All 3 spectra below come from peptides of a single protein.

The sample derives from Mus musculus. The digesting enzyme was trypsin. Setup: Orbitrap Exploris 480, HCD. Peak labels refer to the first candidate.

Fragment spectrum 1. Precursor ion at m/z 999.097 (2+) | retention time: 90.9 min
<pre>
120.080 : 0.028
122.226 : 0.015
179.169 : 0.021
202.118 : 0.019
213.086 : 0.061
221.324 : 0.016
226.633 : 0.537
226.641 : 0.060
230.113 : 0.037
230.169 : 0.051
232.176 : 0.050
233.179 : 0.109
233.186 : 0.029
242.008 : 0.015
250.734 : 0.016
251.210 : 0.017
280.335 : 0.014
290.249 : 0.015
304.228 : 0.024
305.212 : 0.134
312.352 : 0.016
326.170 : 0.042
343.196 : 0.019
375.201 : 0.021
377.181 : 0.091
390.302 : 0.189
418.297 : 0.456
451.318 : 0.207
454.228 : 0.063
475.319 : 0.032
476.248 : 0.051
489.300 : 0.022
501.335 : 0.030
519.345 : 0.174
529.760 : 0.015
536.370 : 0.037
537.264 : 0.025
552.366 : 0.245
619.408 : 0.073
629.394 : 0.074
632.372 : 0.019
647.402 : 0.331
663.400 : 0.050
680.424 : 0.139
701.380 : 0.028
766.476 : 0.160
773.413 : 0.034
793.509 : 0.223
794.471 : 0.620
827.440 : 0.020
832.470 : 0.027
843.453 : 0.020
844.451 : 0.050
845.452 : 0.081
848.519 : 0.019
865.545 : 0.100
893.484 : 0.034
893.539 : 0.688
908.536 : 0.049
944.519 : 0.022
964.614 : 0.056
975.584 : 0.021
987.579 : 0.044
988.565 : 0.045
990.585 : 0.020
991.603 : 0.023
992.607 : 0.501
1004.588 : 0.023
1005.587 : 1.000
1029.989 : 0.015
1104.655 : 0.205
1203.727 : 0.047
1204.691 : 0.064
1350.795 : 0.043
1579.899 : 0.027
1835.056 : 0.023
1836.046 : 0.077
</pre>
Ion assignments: 451.318: y1 +K[TMTpro], 552.366: y2 +T, 680.424: y3 +Q, 793.509: y4 +L, 908.536: y5 +D, 1005.587: y6 +P, 1104.655: y7 +V, 1203.727: y8 +V, 1350.795: y9 +F, 1579.899: y11 +TQ, 418.297: b1 +[TMTpro]-I, 519.345: b2 +T, 647.402: b3 +Q, 794.471: b4 +F, 893.539: b5 +V, 992.607: b6 +V, 1204.691: b8 +PD, 663.400: y3-NH3, 987.579: y6-H2O, 988.565: y6-NH3, 501.335: b2-H2O, 629.394: b3-H2O, 975.584: b6-NH3, 390.302: a1, 619.408: a3, 766.476: a4, 865.545: a5, 964.614: a6, 990.585: precursor-NH3(2+), 202.118: TQ-CO internal, 213.086: PD internal, 230.113: TQ internal, 326.170: PDL internal, 343.196: LQT internal, 375.201: QFV internal, 377.181: TQF internal, 454.228: PDLQ internal, 476.248: TQFV internal, 120.080: F immonium, 305.212: tag ion
First choice: [TMTpro]-ITQFVVPDLQTK[TMTpro], probability 0.99

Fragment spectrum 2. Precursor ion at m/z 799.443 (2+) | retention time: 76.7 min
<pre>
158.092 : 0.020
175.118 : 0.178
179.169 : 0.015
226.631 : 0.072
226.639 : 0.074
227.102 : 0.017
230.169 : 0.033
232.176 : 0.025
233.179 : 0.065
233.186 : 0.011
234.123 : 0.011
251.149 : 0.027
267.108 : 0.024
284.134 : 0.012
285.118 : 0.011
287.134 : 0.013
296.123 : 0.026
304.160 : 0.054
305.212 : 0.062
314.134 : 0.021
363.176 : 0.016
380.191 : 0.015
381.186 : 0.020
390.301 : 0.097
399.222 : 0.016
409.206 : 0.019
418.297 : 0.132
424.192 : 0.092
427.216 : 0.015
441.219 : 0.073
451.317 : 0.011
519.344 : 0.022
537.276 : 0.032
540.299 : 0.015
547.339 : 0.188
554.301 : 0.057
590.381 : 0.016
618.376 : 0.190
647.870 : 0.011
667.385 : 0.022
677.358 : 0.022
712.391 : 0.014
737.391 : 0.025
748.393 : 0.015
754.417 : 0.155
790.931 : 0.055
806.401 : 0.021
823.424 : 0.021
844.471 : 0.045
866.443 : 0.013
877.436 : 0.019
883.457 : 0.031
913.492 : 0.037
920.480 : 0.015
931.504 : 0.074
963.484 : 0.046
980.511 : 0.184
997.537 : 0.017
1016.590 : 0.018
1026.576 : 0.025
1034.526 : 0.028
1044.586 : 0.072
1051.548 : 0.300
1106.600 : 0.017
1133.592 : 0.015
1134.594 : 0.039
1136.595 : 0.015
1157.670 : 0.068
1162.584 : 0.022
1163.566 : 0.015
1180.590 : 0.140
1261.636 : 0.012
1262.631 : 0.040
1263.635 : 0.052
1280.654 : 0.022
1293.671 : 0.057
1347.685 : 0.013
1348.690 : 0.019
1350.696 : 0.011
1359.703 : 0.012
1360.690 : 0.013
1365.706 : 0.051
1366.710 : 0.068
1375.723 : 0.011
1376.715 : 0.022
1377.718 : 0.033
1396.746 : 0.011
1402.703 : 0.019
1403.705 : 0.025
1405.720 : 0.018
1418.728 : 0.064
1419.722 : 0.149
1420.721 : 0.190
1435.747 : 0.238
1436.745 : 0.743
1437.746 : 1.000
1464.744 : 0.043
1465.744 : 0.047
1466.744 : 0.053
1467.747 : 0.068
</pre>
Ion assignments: 175.118: y1 +R, 304.160: y2 +E, 441.219: y3 +H, 554.301: y4 +L, 667.385: y5 +I, 754.417: y6 +S, 883.457: y7 +E, 980.511: y8 +P, 1051.548: y9 +A, 1180.590: y10 +E, 418.297: b1 +[TMTpro]-L, 547.339: b2 +E, 618.376: b3 +A, 844.471: b5 +PE, 931.504: b6 +S, 1044.586: b7 +I, 1157.670: b8 +L, 647.870: b9(2+) +H, 712.391: b10(2+) +E, 158.092: y1-NH3, 287.134: y2-NH3, 424.192: y3-NH3, 537.276: y4-NH3, 737.391: y6-NH3, 963.484: y8-NH3, 1034.526: y9-NH3, 1162.584: y10-H2O, 1163.566: y10-NH3, 913.492: b6-H2O, 1026.576: b7-H2O, 390.301: a1, 519.344: a2, 590.381: a3, 1016.590: a7, 790.931: precursor-NH3(2+), 296.123: PES-H2O internal, 314.134: PES internal, 380.191: LHE internal, 427.216: PESI internal, 540.299: PESIL internal, 677.358: PESILH internal, 305.212: tag ion
First choice: [TMTpro]-LEAPESILHER, probability 0.99

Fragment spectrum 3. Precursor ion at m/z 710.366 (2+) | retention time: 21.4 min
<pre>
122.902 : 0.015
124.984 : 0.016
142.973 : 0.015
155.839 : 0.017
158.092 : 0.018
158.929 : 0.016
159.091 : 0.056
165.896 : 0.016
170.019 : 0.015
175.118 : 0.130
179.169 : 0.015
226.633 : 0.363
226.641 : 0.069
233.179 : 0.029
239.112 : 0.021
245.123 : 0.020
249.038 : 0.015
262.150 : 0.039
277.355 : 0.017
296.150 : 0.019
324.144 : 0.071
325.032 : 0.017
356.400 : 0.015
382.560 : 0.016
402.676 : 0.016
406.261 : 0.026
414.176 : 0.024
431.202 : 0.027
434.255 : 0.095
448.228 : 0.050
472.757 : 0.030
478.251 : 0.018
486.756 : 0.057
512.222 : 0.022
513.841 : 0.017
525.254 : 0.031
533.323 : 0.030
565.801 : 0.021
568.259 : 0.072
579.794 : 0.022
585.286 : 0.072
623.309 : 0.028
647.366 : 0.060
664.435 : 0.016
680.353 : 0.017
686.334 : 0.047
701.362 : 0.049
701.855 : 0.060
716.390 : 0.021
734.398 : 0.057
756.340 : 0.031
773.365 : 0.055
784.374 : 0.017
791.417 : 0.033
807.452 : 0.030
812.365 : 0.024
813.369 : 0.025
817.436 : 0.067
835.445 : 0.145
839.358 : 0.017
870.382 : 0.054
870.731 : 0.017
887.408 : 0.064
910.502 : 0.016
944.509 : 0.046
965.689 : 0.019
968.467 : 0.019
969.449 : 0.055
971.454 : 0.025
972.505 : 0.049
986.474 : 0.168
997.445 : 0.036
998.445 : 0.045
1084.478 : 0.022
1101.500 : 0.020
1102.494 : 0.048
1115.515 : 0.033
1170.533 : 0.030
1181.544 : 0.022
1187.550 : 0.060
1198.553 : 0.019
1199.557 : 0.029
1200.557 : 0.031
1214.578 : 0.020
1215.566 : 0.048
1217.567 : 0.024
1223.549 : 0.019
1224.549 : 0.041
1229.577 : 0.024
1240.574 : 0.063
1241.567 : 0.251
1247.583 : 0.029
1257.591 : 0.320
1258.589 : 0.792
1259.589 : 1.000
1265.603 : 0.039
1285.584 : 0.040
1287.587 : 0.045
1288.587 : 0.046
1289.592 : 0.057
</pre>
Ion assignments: 175.118: y1 +R, 262.150: y2 +S, 448.228: y3 +W, 585.286: y4 +H, 686.334: y5 +T, 773.365: y6 +S, 887.408: y7 +N, 986.474: y8 +V, 434.255: b1 +[TMTpro]-E, 533.323: b2 +V, 647.366: b3 +N, 734.398: b4 +S, 835.445: b5 +T, 972.505: b6 +H, 486.756: b6(2+), 579.794: b7(2+) +W, 623.309: b8(2+) +S, 158.092: y1-NH3, 245.123: y2-NH3, 431.202: y3-NH3, 568.259: y4-NH3, 756.340: y6-NH3, 870.382: y7-NH3, 968.467: y8-H2O, 969.449: y8-NH3, 716.390: b4-H2O, 817.436: b5-H2O, 406.261: a1, 807.452: a5, 944.509: a6, 701.362: precursor-H2O(2+), 701.855: precursor-NH3(2+), 512.222: STHW internal, 159.091: W immonium
First choice: [TMTpro]-EVNSTHWSR, probability 0.99

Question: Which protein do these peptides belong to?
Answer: Titin (Ttn, A2ASS6).